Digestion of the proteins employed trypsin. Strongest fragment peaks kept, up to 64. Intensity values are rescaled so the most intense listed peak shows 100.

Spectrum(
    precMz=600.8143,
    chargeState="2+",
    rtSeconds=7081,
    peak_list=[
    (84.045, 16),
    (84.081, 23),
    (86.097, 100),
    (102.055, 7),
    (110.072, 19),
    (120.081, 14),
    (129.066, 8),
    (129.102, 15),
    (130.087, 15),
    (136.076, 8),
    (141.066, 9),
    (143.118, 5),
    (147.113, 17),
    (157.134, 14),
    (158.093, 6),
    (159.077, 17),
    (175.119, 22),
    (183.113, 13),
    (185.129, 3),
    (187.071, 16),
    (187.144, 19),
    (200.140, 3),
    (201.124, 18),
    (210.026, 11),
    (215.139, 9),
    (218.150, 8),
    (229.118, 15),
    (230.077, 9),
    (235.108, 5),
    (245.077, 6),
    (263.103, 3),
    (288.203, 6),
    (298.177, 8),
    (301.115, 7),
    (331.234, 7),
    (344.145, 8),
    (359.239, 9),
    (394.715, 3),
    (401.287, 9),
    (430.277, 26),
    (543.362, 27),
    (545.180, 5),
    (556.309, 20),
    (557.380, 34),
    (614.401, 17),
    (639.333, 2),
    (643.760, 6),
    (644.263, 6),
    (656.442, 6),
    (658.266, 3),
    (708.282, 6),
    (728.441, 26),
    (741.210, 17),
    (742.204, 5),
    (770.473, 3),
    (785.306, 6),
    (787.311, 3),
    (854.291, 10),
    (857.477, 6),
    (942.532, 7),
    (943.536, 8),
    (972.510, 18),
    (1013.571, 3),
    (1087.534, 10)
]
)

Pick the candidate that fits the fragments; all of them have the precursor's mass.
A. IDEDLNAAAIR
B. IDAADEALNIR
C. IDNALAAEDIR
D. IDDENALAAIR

D fits best.

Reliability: 0.99
Identified fragments:
84.045 → imm. E-H2O
86.097 → imm. L/I
102.055 → imm. E
158.093 → y1-NH3
175.119 → y1
201.124 → a2
229.118 → b2
288.203 → y2
344.145 → b3
359.239 → y3
430.277 → y4
543.362 → y5
614.401 → y6
658.266 → b6
728.441 → y7
857.477 → y8
972.510 → y9
1087.534 → y10
Another precursor seems to contribute: GEAGDNVGVLLR (2+, m/z 600.32): b2 187.071, y3 401.287, y5 557.380, y6 656.442, y9 942.532, y10 1013.571